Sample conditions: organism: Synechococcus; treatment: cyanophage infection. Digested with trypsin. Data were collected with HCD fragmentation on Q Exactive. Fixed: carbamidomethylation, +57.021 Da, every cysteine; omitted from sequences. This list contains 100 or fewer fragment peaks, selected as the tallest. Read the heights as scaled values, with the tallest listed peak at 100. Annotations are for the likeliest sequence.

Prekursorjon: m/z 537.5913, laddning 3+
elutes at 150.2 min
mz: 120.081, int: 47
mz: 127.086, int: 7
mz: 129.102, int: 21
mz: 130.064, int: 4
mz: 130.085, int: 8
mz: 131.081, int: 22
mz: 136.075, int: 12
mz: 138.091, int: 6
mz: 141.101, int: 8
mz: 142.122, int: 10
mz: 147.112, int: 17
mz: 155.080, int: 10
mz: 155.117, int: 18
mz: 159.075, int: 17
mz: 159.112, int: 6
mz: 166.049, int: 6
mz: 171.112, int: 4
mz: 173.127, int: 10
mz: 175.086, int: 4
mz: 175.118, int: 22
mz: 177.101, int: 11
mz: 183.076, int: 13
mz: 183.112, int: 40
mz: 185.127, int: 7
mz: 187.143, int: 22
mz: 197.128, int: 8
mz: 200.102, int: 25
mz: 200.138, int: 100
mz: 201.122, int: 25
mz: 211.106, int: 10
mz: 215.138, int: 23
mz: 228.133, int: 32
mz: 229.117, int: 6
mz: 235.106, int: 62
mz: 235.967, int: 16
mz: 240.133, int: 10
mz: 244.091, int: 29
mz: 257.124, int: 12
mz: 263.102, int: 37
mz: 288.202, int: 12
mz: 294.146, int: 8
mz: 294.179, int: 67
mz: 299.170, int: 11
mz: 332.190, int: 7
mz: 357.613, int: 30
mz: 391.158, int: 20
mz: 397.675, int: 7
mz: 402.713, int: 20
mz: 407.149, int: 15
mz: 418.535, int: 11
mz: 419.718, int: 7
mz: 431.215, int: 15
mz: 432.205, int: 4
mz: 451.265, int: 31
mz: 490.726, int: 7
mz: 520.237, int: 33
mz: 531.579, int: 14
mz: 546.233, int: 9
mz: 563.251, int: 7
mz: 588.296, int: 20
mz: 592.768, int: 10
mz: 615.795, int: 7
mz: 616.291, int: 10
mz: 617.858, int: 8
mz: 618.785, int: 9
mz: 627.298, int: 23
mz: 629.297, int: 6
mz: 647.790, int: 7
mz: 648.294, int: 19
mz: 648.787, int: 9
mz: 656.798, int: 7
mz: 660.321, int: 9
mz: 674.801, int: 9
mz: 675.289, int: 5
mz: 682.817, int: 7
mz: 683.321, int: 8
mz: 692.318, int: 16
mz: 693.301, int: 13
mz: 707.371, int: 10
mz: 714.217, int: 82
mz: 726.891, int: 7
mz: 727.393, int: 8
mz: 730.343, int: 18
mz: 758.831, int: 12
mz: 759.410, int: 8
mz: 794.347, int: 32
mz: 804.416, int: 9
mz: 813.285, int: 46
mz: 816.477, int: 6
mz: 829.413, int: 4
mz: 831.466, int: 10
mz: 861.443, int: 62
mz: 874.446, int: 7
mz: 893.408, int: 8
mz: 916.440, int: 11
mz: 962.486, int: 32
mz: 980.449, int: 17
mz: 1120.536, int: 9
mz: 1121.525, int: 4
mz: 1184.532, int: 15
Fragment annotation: imm F at 120.08 | y1-H2O at 129.10 | y1-NH3 at 130.09 | y1 at 147.11 | a2 at 200.14 | b2-NH3 at 211.11 | b2 at 228.13 | internal-AQG at 257.12 | y2 at 294.15 | b3 at 299.17 | y6++ at 397.68 | y8++ at 490.73 | parent-H2O+++ at 531.58 | y4 at 546.23 | y10++ at 592.77 | y5-CH4SO at 629.30 | y11-H2O++ at 647.79 | y11-NH3++ at 648.29 | y11++ at 656.80 | y12-CH4SO++ at 660.32 | y5-H2O at 675.29 | y12-H2O++ at 683.32 | y12++ at 692.32 | y5 at 693.30 | y6 at 794.35 | y7-CH4SO at 829.41 | y7 at 893.41 | y8 at 980.45 | y10-CH4SO at 1120.54 | y10 at 1184.53
Possible sequences:
  NLAQGFSVTFDHM(+15.99)K [99%]
Molecular formula: C71H107N19O22S; Precursor error: -2.4 ppm; Cleavages seen: 10 of 13; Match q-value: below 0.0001; Order taken from the database: N1-L2, G5-F6, D11-H12
Another precursor seems to contribute: ITGPFDLAGGK [z=2] - b2 at 215.14 | y4 at 332.19 | y7 at 707.37 | y8 at 804.42 | y9 at 861.44 | y10 at 962.49